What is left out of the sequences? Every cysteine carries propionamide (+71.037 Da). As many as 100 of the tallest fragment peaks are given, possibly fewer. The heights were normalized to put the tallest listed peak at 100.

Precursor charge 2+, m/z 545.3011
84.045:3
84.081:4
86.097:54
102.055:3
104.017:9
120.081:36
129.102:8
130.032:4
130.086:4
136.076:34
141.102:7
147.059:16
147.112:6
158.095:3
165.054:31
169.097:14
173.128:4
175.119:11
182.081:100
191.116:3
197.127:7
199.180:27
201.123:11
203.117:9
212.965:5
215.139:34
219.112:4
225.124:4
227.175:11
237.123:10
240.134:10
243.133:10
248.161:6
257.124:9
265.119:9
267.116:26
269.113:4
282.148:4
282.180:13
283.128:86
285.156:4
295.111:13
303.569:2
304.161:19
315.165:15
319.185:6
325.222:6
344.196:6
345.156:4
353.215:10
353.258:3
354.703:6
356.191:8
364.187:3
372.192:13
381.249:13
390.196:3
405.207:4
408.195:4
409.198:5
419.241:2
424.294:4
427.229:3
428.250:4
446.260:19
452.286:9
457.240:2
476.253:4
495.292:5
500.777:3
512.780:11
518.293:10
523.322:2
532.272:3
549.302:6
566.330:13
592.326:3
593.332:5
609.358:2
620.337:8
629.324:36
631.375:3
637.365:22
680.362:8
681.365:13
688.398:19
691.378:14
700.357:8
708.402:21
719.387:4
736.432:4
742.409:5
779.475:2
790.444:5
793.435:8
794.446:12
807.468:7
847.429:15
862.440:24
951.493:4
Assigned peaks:
86.097,imm L/I
136.076,imm Y
141.102,a2
169.097,b2
182.081,y1
240.134,b3
257.124,internal NAA
265.119,y2-H2O
282.180,internal PAL
283.128,y2
285.156,internal VNA
325.222,a4
353.215,b4
356.191,internal VNAA
364.187,y3-H2O
381.249,internal PALV
424.294,a5
452.286,b5
495.292,internal PALVN
549.302,b6-NH3
566.330,b6
620.337,b7-NH3
637.365,b7
691.378,b8-NH3
708.402,b8
779.475,a9
790.444,b9-NH3
807.468,b9
Possible sequences:
- APALVNAAVTY	very high
Modified residues: none | Matched intensity: 43% | Cleavages seen: 9 of 10 | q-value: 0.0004 | Precursor neutral mass: 1088.588 Da

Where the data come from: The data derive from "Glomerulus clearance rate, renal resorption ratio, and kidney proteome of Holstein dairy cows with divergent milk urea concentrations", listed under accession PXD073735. The sample is from Bos taurus. Sample details: strain: German Holstein; material: kidney cortex and medulla; medium: total mixed ration, 15% crude protein. The digestion used trypsin. Mass spectrometer used: Q Exactive HF.